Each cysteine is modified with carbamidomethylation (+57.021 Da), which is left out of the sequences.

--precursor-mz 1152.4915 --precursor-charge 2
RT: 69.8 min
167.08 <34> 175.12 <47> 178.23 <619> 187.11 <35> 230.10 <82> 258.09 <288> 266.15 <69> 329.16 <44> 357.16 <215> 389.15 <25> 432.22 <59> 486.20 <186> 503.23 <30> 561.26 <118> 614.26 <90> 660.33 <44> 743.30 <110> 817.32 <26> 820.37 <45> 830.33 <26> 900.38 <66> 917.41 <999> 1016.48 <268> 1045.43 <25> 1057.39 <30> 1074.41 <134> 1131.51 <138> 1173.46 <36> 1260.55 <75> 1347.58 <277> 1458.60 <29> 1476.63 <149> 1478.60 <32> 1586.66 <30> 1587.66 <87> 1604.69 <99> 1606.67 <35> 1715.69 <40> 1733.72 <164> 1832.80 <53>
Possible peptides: {"DVPCVEQESEDVPCVEQER": "firm"}
Modified residues: only the fixed ones
Formula: C92H146N26O39S2
Theoretical neutral mass: 2302.9682 Da
Mass error: +0.1 ppm
Share of listed intensity explained: 77%
Bonds covered: 15 of 18
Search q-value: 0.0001
Observed mass: 2302.968 Da
Order not fixed by the main ion series: D1-V2, P3-C4, Q17-E18
Ion assignments: y7 917.41, internal-PC 258.09, y11 1347.58, y8 1016.48, internal-VPC 357.16, internal-PCVE 486.20, y14 1733.72, y12 1476.63, y9 1131.51, y4 561.26, internal-PCVEQE 743.30, y13 1604.69, internal-PCVEQ 614.26, y13-NH3 1587.66, internal-PC-CO 230.10, y10 1260.55, y7-NH3 900.38, y3 432.22, y15 1832.80, y1 175.12, y6 820.37, y5 660.33, b10 1173.46, a2 187.11, y13-H2O 1586.66, y12-H2O 1458.60, y17 2+ 1045.43, internal-CVE 389.15

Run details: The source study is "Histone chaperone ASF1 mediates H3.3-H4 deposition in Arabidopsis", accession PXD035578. The biological source of the sample is Arabidopsis thaliana. Conditions of this sample: strain: Col-0; method: IP-MS, 140 min gradient, Orbitrap. Enzyme: trypsin. Acquired with HCD fragmentation.